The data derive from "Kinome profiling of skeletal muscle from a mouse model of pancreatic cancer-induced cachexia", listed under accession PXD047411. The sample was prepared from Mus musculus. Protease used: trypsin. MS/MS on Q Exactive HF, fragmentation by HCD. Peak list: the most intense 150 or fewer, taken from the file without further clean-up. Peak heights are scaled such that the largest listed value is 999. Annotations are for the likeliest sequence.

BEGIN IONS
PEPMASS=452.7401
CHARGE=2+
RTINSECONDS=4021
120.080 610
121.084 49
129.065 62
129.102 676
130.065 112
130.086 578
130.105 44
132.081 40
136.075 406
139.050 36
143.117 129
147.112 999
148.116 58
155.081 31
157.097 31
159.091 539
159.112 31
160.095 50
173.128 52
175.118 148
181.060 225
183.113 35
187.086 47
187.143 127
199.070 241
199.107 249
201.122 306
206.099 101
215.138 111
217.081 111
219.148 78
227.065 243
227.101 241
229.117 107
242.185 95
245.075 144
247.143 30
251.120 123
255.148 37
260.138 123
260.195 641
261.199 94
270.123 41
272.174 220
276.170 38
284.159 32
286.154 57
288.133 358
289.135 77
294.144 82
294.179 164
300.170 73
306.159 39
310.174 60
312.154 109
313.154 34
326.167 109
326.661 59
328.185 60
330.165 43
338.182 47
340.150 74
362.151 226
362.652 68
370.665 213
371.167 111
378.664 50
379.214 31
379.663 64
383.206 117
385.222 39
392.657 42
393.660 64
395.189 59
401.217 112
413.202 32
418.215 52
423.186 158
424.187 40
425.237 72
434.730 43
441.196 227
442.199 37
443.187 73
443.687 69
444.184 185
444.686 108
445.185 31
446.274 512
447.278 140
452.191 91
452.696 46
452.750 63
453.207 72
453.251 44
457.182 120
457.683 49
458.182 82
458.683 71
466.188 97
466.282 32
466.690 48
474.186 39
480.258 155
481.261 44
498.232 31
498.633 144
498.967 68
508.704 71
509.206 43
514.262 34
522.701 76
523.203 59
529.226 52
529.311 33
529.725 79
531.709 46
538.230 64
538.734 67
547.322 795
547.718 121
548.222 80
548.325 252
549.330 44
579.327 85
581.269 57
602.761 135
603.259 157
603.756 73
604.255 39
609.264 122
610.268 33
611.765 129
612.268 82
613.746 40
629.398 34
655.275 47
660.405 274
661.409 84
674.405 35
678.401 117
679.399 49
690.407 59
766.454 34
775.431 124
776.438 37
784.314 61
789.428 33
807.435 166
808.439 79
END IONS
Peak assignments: 147.112 y1, 260.195 y2, 446.274 y3, 547.322 y4, 660.405 y5, 775.431 y6, 245.075 b2, 129.102 y1-H2O, 130.086 y1-NH3, 242.185 y2-H2O, 529.311 y4-H2O, 379.214 y6-H2O 2+, 227.065 b2-H2O, 340.150 b3-H2O, 441.196 b4-H2O, 217.081 a2, 330.165 a3, 383.206 int(LTW-H2O), 401.217 int(LTW), 159.091 immonium W, 130.105 y1-H2O iso1, 148.116 y1 iso1, 160.095 immonium W iso1, 261.199 y2 iso1, 442.199 b4-H2O iso1, 447.278 y3 iso1, 548.325 y4 iso1, 549.330 y4 iso2, 661.409 y5 iso1, 776.438 y6 iso1
Suggested sequence: EDLTWLK
How sure: confident
Alternatives: none in contention
Molecular formula: C42H65N9O13
Explained intensity: 39%
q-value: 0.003
Protein's organism: Mus musculus
Precursor neutral mass: 903.466 Da
Order not fixed by the main ion series: none